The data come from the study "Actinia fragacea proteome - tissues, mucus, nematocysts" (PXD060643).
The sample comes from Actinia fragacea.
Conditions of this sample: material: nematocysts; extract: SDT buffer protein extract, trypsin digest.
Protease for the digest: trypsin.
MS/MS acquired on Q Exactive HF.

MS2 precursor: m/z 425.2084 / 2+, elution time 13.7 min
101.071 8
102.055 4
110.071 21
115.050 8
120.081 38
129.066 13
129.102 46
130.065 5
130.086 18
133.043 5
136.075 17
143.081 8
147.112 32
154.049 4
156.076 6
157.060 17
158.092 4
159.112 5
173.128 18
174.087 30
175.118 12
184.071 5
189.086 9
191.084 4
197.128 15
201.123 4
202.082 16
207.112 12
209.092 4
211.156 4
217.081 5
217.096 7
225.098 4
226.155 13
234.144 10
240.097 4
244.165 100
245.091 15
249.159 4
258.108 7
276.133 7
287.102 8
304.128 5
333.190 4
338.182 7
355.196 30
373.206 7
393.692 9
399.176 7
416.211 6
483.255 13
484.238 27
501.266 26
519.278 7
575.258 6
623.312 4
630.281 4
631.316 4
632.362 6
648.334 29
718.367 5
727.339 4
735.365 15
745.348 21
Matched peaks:
  101.071 immonium Q
  102.055 immonium E
  120.081 immonium F
  129.102 y1-H2O
  130.086 y1-NH3
  147.112 y1
  174.087 a2
  184.071 b2-H2O
  202.082 b2
  226.155 y2-H2O
  240.097 internal QE-H2O
  244.165 y2
  258.108 internal QE
  276.133 internal FQ
  355.196 y3-H2O
  373.206 y3
  483.255 y4-H2O
  484.238 y4-NH3
  501.266 y4
  648.334 y5
  735.365 y6
Possible peptides:
* NSFQEPK (secure, 99%)
Elemental formula: C37H56N10O13 | Monoisotopic mass: 848.4028 Da | Mass error: -0.7 ppm | Matched intensity: 58% | Cleavages seen: 6 of 6 | From protein: Aminopeptidase (LOC116303099, A0A6P8IPN2)